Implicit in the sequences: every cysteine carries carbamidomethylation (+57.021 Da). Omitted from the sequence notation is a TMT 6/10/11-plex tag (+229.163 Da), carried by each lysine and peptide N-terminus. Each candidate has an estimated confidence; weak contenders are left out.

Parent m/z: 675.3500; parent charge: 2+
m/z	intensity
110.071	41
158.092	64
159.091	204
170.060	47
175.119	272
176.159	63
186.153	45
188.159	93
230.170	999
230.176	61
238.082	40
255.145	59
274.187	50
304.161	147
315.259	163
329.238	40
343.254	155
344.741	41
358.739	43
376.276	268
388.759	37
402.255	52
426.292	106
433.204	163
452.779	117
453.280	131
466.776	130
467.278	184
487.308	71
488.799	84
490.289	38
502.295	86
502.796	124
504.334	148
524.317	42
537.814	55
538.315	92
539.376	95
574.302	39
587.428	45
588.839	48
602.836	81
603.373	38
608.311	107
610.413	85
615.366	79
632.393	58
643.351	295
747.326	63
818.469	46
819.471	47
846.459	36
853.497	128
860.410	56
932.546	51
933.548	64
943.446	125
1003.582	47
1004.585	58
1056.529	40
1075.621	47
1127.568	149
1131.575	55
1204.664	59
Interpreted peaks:
mz,ion
230.170,whole tag
643.351,prec-CH4SO 2+
175.119,y1
433.204,y3
315.259,a1
343.254,b1
304.161,y2
853.497,b6-CH4SO
943.446,y8-CH4SO
426.292,b2-CH4SO
539.376,b3-CH4SO
610.413,b4-CH4SO
158.092,y1-NH3
747.326,y6
860.410,y7
490.289,b2
603.373,b3
Best match: LM[+15.9949]LAQDEER (prob. 99%)
Mods: oxidation on M2
Calculated mass: 1348.6860 Da
Precursor error: -0.4 ppm
Intensity explained: 45%
Bonds covered: 6 of 8
Neutral mass: 1348.685 Da
Probably co-isolated: KESEAAEWQQK (3+, m/z 674.38): y1 376.276, y2 504.334, y3 632.393, y4 818.469, b4 932.546, b5 1003.582

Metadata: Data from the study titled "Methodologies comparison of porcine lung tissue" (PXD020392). Material from Sus scrofa domesticus was analysed. Conditions of this sample: material: lung tissue; tmt mix: control and hydrogen sulfide inhalation lung samples; fraction: fraction 4. The digesting enzyme was trypsin. Instrument: Orbitrap Fusion Lumos; fragmentation: HCD.